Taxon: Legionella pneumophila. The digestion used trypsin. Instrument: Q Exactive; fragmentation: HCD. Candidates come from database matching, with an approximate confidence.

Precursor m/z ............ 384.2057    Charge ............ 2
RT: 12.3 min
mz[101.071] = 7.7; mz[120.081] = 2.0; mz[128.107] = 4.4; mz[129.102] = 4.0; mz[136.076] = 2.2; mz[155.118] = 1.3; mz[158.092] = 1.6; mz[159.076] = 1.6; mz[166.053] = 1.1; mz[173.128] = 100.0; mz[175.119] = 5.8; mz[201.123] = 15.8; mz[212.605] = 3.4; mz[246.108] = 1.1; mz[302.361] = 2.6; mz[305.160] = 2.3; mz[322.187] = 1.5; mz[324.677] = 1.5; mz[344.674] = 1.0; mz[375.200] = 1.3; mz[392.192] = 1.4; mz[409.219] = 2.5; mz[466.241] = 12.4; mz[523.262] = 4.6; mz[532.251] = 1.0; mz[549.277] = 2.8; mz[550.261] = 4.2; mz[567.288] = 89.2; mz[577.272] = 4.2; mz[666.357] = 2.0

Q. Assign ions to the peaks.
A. 175.12: y1 +R, 322.19: y2 +F, 409.22: y3 +S, 466.24: y4 +G, 567.29: y5 +T, 666.36: y6 +V, 201.12: b2 +TV, 158.09: y1-NH3, 305.16: y2-NH3, 392.19: y3-NH3, 549.28: y5-H2O, 550.26: y5-NH3, 324.68: y6-H2O++, 173.13: a2, 375.20: p-H2O++, 159.08: int. TG, 246.11: int. TGS, 120.08: imm(F)

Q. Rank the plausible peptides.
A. {"TVTGSFR": "very high"}

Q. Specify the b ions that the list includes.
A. b2.